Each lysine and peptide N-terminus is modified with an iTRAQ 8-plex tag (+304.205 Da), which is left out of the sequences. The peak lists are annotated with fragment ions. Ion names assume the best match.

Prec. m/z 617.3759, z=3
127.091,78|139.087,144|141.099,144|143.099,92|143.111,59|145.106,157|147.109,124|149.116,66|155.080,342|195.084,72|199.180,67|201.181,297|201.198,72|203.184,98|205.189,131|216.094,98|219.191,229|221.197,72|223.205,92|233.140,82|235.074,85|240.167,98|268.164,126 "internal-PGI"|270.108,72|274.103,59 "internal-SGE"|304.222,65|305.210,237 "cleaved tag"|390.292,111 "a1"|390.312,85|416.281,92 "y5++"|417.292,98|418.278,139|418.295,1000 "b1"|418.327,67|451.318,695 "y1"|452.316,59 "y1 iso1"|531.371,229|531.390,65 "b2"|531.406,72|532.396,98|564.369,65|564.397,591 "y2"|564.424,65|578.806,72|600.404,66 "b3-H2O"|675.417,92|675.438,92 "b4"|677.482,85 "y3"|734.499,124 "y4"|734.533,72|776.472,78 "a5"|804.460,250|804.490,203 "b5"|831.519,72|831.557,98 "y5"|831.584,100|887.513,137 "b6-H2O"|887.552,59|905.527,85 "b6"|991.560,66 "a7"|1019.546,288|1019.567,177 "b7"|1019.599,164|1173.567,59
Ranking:
  IISGETNPGIIK, 99%
Theoretical neutral mass: 1849.1134 Da | Intensity explained: 46% | Backbone bonds with an ion: 10 of 11 | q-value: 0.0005 | Protein's organism: Thermococcus eurythermalis | Neutral mass: 1849.106 Da | Residues the ladder does not order: S3-G4

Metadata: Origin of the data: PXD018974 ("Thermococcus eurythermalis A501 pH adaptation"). The sample derives from Thermococcus eurythermalis. The proteome of the piezophilic hyperthermophilic archaeon Thermococcus eurythermalis A501 was profiled to study cross-stress adaptation. This dataset covers pH adaptation: cells grown at low pH (pH 4) or high pH (pH 9), compared with optimal conditions (85°C, pH 7, 2.3% NaCl), with four replicate cultures per condition quantified by 8-plex iTRAQ. Sample conditions: strain: A501; material: cells; medium: Thermococcales rich medium; time: mid-exponential phase; mixed conditions: pH 4, pH 7 (control), pH 9; genome: CP008887-CP008888. The proteins were cleaved with trypsin. What were the spectra measured on? TripleTOF 5600.